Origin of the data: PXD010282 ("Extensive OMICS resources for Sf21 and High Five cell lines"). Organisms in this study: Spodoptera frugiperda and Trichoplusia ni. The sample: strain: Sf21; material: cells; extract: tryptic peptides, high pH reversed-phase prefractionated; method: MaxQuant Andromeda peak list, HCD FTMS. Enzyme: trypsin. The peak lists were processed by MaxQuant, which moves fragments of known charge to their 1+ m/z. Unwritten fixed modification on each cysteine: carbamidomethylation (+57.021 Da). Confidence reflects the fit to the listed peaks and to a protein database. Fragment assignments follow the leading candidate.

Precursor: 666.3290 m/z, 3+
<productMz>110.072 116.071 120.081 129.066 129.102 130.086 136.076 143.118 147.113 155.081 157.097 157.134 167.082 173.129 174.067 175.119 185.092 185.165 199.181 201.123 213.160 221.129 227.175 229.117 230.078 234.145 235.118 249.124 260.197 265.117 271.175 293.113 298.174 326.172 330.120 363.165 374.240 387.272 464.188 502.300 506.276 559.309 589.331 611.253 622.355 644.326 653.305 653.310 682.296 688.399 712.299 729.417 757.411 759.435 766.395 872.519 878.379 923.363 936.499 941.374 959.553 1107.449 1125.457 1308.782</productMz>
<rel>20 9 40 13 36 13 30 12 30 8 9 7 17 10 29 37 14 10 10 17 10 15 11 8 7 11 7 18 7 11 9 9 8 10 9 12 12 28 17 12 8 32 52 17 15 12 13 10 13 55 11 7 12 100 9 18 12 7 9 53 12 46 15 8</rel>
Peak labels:
110.072 → imm H
120.081 → imm F
157.097 → int PS-CO
167.082 → int PS-H2O
173.129 → int SI-CO
175.119 → y1
185.092 → int PS
185.165 → int VL-CO
201.123 → int SI
213.160 → int VL
230.078 → b2
235.118 → int PH
271.175 → y2-NH3
298.174 → int PSI
363.165 → int FASG
387.272 → y3
464.188 → b4
502.300 → y4
589.331 → y5
611.253 → b5
682.296 → b6
688.399 → y6
759.435 → y7
872.519 → y8
923.363 → b9-H2O
941.374 → b9
959.553 → y9
1107.449 → b11-H2O
1125.457 → b11
Interpretation: DNPHFASGDPSIAVSDVLR
Conf.: near certain, 99%
Lower-ranked matches: none
Elemental formula: C86H133N25O30
Monoisotopic mass: 1995.9650 Da
Precursor error: +0.1 ppm
Share of listed intensity explained: 58%
Bonds covered: 13 of 18
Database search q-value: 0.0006
Neutral mass: 1995.965 Da